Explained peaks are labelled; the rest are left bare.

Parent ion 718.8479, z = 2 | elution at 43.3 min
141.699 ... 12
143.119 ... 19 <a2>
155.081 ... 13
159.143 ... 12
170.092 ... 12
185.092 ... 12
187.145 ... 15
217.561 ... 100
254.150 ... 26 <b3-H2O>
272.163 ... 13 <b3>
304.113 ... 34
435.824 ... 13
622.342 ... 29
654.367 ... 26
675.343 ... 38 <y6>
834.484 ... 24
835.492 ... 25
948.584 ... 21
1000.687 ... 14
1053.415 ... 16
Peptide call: AVTIMMDPSSTQR
Conf.: possible, 60%
Measured neutral mass: 1435.681 Da

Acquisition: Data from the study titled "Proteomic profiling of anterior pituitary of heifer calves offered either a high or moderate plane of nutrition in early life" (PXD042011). Sample source (organism): Bos taurus. Recorded for this sample: material: anterior pituitary; time: 21 weeks of age. Protease used: trypsin. Mass spectrometer: Q Exactive HF. Fragmentation method: HCD.